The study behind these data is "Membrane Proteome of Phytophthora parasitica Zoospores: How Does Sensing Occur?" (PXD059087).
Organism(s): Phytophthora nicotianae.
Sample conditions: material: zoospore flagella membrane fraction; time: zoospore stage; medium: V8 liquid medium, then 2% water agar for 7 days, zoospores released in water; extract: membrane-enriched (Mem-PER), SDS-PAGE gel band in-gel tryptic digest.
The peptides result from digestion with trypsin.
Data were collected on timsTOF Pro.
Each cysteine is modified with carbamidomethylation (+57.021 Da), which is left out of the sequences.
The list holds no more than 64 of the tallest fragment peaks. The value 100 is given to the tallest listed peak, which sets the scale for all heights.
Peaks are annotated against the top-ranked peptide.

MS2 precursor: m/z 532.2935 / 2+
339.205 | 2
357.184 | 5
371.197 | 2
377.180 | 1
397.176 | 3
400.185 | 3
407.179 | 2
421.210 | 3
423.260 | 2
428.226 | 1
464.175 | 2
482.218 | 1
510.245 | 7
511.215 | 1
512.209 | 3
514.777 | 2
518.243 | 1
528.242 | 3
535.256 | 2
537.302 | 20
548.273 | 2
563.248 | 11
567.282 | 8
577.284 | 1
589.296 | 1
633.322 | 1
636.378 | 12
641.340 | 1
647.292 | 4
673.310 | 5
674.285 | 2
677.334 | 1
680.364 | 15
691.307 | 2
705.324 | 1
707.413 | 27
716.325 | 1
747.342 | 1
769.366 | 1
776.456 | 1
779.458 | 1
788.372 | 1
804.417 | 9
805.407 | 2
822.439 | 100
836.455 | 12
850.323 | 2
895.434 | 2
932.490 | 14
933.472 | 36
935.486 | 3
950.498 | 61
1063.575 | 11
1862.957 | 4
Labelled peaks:
b3: 357.184
internal DAVN: 400.185
y3: 423.260
y4: 537.302
y5: 636.378
y6: 707.413
y7-H2O: 804.417
y7-NH3: 805.407
y7: 822.439
y8-H2O: 932.490
y8-NH3: 933.472
y8: 950.498
Assignment: IQDAVNYLK
Match confidence: almost certain
PTMs: none
Elemental formula: C48H78N12O15
Share of listed intensity explained: 69%